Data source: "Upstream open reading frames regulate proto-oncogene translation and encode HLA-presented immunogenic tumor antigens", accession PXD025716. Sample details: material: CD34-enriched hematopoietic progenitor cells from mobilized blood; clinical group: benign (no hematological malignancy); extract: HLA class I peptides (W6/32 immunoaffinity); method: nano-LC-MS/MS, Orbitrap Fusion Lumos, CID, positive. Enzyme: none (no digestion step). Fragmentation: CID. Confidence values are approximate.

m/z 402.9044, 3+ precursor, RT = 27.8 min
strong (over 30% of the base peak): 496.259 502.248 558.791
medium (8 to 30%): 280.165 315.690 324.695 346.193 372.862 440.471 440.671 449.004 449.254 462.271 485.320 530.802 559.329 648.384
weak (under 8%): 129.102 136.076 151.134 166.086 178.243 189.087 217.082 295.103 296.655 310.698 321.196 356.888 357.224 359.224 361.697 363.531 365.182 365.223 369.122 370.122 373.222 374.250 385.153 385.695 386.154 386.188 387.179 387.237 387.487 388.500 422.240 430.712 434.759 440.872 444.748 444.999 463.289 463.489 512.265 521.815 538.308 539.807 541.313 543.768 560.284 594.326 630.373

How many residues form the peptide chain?
10 residues in total.

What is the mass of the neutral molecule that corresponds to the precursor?
1205.691 Da, calculated as (m/z − 1.00728) × 3.

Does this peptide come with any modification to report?
Modifications to report: none.

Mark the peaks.
- 365.223: y3
- 462.271: y4
- 559.329: y5
- 280.165: y5^2
- 361.697: y6^2
- 357.224: b3
- 485.320: b4
- 648.384: b5
- 324.695: b5^2
- 373.222: b6^2
- 530.802: b9^2
- 129.102: y1-18
- 630.373: b5-18
- 315.690: b5-18^2
- 136.076: imm Y

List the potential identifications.
1) SRLKYPPFAK	firm